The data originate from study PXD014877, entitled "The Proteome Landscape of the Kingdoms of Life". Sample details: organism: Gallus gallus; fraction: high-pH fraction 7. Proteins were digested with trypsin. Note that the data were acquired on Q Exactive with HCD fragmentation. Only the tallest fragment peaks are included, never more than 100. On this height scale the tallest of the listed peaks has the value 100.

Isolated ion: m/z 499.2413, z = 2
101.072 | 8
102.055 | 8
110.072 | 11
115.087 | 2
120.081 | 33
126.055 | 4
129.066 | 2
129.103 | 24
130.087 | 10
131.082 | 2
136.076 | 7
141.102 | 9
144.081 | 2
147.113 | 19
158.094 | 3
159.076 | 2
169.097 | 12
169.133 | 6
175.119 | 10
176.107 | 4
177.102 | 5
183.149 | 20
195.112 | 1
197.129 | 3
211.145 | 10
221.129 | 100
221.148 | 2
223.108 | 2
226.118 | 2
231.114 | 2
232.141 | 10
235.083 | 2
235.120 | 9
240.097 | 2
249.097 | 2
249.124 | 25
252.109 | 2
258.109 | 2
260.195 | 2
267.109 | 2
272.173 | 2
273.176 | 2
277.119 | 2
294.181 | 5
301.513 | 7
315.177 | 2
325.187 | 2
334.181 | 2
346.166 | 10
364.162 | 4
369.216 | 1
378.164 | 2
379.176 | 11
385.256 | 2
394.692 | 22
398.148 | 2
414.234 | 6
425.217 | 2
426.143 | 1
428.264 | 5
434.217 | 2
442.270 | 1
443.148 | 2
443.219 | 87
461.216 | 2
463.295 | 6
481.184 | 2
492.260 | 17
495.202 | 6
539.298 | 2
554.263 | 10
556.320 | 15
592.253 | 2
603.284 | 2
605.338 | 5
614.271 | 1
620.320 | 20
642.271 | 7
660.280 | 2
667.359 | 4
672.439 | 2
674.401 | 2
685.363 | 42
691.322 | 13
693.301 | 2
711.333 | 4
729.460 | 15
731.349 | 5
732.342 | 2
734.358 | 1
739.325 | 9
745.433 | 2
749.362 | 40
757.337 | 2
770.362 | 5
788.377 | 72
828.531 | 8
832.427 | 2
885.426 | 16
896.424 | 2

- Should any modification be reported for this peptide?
  Yes, modified as follows: oxidation on M6.

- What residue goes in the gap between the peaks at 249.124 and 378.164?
  Difference 129.040, in line with glutamate (E) (residue mass 129.043).

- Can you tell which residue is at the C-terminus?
  R (arginine).

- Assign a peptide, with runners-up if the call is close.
  TFEQLM(ox)GR
Est. probability: 0.99

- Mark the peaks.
  immonium Q = 101.07, immonium E = 102.06, immonium F = 120.08, y1-NH3 = 158.09, y1 = 175.12, a2 = 221.13, b2-H2O = 231.11, y2 = 232.14, b2 = 249.12, y3-CH4SO = 315.18, b3 = 378.16, y3 = 379.18, y4-CH4SO = 428.26, y4 = 492.26, y5-CH4SO = 556.32, y5 = 620.32, y6-CH4SO = 685.36, y6-H2O = 731.35, y6-NH3 = 732.34, y6 = 749.36, y7-CH4SO = 832.43, y7 = 896.42
Further peaks fit a co-eluting peptide: IPPHEMFK [z=2] - y1 = 147.11, b2 = 211.15, y2 = 294.18, y4 = 554.26, y5 = 691.32, y6 = 788.38, y7 = 885.43